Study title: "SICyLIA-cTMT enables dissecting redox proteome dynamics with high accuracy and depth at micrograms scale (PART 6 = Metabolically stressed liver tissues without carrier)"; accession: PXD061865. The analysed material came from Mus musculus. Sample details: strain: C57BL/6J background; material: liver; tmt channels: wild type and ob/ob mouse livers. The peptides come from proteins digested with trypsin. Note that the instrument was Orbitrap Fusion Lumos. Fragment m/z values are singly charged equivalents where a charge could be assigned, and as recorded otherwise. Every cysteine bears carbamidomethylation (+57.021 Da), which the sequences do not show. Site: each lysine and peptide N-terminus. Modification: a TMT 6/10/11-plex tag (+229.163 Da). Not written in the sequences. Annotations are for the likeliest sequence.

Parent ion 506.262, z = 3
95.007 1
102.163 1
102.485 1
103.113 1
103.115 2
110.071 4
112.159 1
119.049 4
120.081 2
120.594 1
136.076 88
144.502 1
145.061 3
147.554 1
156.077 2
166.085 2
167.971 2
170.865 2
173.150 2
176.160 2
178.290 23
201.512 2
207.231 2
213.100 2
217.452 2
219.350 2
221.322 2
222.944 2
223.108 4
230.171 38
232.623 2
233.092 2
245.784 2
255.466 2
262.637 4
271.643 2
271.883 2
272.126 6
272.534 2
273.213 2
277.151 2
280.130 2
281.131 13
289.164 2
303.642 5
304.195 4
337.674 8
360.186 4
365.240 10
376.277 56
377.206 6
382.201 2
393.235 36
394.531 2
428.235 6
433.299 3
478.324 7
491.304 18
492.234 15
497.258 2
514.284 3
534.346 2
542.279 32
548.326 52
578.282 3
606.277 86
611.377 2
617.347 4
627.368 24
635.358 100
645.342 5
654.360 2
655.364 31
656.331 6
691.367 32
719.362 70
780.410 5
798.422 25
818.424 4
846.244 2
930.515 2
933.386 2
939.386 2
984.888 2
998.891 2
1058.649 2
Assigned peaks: 136.076 Y immonium; 145.061 internal SG; 230.171 tag ion; 376.277 y1; 377.206 b1; 428.235 b2-64; 491.304 y2; 492.234 b2; 542.279 b3-64; 548.326 y3; 578.282 a3; 606.277 b3; 617.347 y4-18; 635.358 y4; 655.364 b4-64; 691.367 a4; 719.362 b4; 780.410 y5-18; 798.422 y5; 818.424 b5-64
Call: M[Oxidation]DNIYSGDK
Match probability: 0.99
Mods: oxidation on M1
Protein: Apolipoprotein B-100 (Apob, E9Q414)
Location: 1770-1778
Species: Mus musculus
Observed mass: 1515.764 Da
Order not fixed by the main ion series: none